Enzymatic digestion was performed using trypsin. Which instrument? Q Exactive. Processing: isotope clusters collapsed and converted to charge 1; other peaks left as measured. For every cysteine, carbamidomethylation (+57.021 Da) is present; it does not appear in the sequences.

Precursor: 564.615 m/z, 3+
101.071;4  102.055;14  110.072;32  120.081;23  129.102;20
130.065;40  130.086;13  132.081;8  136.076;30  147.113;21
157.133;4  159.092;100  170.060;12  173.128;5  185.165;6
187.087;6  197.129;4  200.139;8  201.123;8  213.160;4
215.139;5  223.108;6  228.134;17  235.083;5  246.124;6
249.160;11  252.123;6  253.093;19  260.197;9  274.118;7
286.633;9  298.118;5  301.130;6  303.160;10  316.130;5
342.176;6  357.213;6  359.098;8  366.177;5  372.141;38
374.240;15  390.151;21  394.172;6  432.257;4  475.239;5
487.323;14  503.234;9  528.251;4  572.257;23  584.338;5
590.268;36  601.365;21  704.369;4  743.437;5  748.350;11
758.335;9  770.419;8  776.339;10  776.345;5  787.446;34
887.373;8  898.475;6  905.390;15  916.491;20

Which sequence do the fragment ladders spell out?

From precursor m/z 564.615 and charge 3+, the neutral mass comes to 1690.823 Da.

y series, reading in from the C-terminus, initial value water plus a proton (19.018):
y1 147.113: +128.095 = K
y2 260.197: +113.084 = L/I
y3 374.240: +114.043 = N
y4 487.323: +113.083 = L/I
y5 601.365: +114.042 = N
y6 787.446: +186.081 = W
y7 916.491: +129.045 = E
Step from the final y ion to the whole peptide (MH+): 775.34 = a stretch that the mass alone does not identify

b series, read from the N-terminus, beginning at a proton (1.007):
b2 253.093: +252.086 = possibly D + H
b3 390.151: +137.058 = H
b4 503.234: +113.083 = L/I
b5 590.268: +87.034 = S
b6 776.345: +186.077 = W
b7 905.390: +129.045 = E

What the steps support is [gap 252.086]HLSWEWNLNLK; they leave the rest open. L is written for L/I.

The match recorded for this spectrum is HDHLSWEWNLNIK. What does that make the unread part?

The gap of 252.086 is HD, calculated 252.086.
Whole peptide: calculated 1690.822 Da, measured 1690.823.

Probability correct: 0.99
Peaks accounted for: immonium E at 102.055; immonium H at 110.072; y1-H2O at 129.102; y1-NH3 at 130.086; y1 at 147.113; immonium W at 159.092; internal-LS-CO at 173.128; internal-NL-CO at 200.139; internal-LS at 201.123; internal-NL at 228.134; b2-H2O at 235.083; internal-SW-CO at 246.124; b4^2 at 252.123; b2 at 253.093; y2 at 260.197; internal-SW at 274.118; b5-H2O^2 at 286.633; internal-WE-H2O at 298.118; internal-WN at 301.130; internal-WE at 316.130; internal-NLN at 342.176; y3-NH3 at 357.213; internal-DHL at 366.177; b3-H2O at 372.141; y3 at 374.240; b3 at 390.151; a4 at 475.239; y4 at 487.323; b4 at 503.234; b5-H2O at 572.257; y5-NH3 at 584.338; b5 at 590.268; y5 at 601.365; a6 at 748.350; b6-H2O at 758.335; y6-NH3 at 770.419; b6 at 776.345; y6 at 787.446; b7-H2O at 887.373; y7-H2O at 898.475; b7 at 905.390; y7 at 916.491